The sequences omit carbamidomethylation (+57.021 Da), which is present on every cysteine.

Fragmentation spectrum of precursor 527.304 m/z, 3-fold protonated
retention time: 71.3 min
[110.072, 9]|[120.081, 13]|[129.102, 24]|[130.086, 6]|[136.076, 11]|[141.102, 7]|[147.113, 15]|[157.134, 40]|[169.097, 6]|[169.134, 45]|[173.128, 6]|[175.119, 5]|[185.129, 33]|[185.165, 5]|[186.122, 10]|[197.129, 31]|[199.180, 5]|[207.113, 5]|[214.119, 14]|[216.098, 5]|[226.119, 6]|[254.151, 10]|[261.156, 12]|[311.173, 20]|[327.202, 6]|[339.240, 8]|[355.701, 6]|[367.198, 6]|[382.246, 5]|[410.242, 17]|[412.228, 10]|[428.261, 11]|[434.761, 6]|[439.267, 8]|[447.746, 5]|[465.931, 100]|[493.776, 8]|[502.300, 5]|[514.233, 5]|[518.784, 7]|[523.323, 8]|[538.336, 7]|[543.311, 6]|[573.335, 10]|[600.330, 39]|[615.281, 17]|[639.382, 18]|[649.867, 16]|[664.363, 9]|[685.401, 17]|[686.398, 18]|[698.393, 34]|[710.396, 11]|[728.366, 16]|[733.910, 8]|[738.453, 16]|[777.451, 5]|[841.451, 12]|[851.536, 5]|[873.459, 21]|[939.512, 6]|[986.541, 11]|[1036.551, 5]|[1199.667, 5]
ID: IAPVNVIYHAAAVNK
Estimated confidence: 0.99
Modifications: none; Chemical formula: C73H118N20O19; Monoisotopic mass: 1578.8882 Da; Explained intensity: 56%; Cleavages seen: 12 of 14; Organism: Pristionchus pacificus; Measured neutral mass: 1578.890 Da; Residues whose order the peaks leave open: A11-V13
Peaks accounted for: 110.07 [Imm-H], 129.10 [y1-H2O], 130.09 [y1-NH3], 136.08 [Imm-Y], 147.11 [y1], 157.13 [a2], 185.13 [b2], 214.12 [internal AAA], 261.16 [y2], 311.17 [internal PVN], 327.20 [internal NVI], 355.70 [y7++], 410.24 [internal PVNV], 465.93 [y13+++], 493.78 [y9++], 502.30 [y5], 523.32 [internal PVNVI], 543.31 [y10++], 573.34 [y6], 600.33 [y11++], 649.87 [y12++], 698.39 [y13++], 710.40 [y7], 733.91 [y14++], 873.46 [y8], 986.54 [y9], 1199.67 [y11]

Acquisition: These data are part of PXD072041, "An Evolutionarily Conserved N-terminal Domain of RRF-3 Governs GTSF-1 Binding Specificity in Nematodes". Species in the dataset: Caenorhabditis briggsae and Pristionchus pacificus. Recorded for this sample: material: whole animals (gravid adults); genotype: wild type; treatment: IgG control (rabbit IgG); time: adult; extract: immunoprecipitation. The sample was digested using trypsin. Instrument: Q Exactive Plus (fragmentation by HCD).